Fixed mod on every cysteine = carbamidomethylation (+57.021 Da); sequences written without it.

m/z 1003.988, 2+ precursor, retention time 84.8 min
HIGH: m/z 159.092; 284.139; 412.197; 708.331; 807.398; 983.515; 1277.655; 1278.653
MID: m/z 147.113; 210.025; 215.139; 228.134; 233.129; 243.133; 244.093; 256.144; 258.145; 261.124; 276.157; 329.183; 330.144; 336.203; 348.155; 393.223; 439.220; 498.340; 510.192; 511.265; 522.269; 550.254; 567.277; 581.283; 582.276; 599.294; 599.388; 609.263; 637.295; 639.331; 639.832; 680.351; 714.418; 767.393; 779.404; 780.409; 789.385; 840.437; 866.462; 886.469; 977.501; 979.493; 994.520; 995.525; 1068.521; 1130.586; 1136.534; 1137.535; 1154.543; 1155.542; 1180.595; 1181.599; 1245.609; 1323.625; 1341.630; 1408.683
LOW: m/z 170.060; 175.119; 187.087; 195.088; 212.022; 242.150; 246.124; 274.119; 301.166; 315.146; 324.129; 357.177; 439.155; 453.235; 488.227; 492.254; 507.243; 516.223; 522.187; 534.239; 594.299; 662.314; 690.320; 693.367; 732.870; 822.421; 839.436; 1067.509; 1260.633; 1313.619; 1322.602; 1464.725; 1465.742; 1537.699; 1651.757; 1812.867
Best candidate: ELLNEYDFPGDDTPIIR (0.99)
Calculated mass: 2005.9633 Da
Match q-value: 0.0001
Precursor neutral mass: 2005.961 Da
Ions assigned: y1+ = 175.119 | a2+ = 215.139 | b2+ = 243.133 | b4-NH3+ = 453.235 | y9++ = 492.254 | y4+ = 498.340 | b5-H2O+ = 581.283 | b5-NH3+ = 582.276 | b5+ = 599.294 | y5+ = 599.388 | y6+ = 714.418 | y8+ = 886.469 | y9+ = 983.515 | y10+ = 1130.586 | y11+ = 1245.609 | y12+ = 1408.683 | y13+ = 1537.699 | y14+ = 1651.757

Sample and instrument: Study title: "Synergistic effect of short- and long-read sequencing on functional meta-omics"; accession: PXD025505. Digestion was done with trypsin. Analysis was carried out on Q Exactive HF.